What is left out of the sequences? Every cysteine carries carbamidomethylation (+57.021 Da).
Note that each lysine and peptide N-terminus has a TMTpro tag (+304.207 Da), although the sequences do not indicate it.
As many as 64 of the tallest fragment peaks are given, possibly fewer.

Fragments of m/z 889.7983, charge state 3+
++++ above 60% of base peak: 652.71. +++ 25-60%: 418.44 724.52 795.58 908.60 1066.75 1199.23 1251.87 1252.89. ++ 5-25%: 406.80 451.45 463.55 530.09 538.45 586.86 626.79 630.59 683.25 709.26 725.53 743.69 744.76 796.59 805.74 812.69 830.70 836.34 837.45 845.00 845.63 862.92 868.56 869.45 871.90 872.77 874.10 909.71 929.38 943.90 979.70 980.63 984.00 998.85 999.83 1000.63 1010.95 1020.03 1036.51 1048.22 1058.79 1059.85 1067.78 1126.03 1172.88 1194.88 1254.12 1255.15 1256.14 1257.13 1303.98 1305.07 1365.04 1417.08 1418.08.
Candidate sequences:
1. LPDLSLDNMIGQSAIAGEEHPR, confident
Mods: only the fixed ones
Formula: C108[13C]7H188N30[15N]2O38S
Precursor error: +2.7 ppm
Intensity explained: 65%
Bond coverage: 16 of 21
Protein match: WD repeat-containing protein 11 (WDR11, Q9BZH6)
Position in protein: 422-443
Species: Homo sapiens
Observed mass: 2666.373 Da
Residues the ladder does not order: P2-D3, G17-E18, E19-R22
Peak identities:
538.45  y4
724.52  y6
795.58  y7
908.60  y8
979.70  y9
1066.75  y10
1194.88  y11
1251.87  y12
626.79  y12 2+
683.25  y13 2+
805.74  y15 2+
1126.03  y21 2+
418.44  b1
630.59  b3
743.69  b4
830.70  b5
943.90  b6
1058.79  b7
1172.88  b8
1303.98  b9
652.71  b9 2+
1417.08  b10
812.69  b5-H2O
836.34  b13-H2O 2+
725.53  y6 M+1
744.76  b4 M+1
796.59  y7 M+1
909.71  y8 M+1
980.63  y9 M+1
1059.85  b7 M+1
1067.78  y10 M+1
1252.89  y12 M+1
1305.07  b9 M+1
1418.08  b10 M+1

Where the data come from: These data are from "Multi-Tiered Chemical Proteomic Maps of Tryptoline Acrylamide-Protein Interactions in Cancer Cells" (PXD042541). The sample was taken from Homo sapiens. The sample: strain: Ramos; material: cells. The protein sample was treated with trypsin for digestion. These are CID spectra. Expect fragment mass errors of up to 0.5 m/z.